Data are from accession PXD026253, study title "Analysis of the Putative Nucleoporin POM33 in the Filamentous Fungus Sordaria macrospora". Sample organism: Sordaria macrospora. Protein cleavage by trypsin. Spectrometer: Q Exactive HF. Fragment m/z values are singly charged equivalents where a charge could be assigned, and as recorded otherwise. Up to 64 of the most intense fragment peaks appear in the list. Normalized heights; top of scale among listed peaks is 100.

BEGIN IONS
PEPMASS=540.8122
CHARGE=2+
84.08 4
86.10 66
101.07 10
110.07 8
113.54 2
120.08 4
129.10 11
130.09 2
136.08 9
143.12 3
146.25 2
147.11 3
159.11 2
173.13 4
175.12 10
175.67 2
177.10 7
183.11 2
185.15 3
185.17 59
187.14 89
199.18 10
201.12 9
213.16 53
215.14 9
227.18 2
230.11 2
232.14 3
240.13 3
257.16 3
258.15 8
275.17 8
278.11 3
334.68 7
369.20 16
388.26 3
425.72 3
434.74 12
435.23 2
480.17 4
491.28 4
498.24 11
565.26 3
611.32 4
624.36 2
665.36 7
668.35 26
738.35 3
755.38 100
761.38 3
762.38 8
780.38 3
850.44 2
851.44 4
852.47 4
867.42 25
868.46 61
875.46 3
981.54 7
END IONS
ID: VLLSGIEHGR - 99%
Modified residues: none
Molecular formula: C47H81N15O14
Precursor error: +1.0 ppm
Matched intensity: 67%
Backbone bonds with an ion: 9 of 9
Ions assigned: y1 = 175.12, y2 = 232.14, y3 = 369.20, y4 = 498.24, y5 = 611.32, y6 = 668.35, y6++ = 334.68, y7 = 755.38, y8 = 868.46, y8++ = 434.74, y9 = 981.54, y9++ = 491.28, b2 = 213.16, y7-NH3 = 738.35, y8-H2O = 850.44, y8-NH3 = 851.44, y8-H2O++ = 425.72, a2 = 185.17, int LS-CO = 173.13, int LS-H2O = 183.11, int LL-CO = 199.18, int LS = 201.12, int LL = 227.18, int LSG-H2O = 240.13, int LSG = 258.15, imm. L/I = 86.10, imm. H = 110.07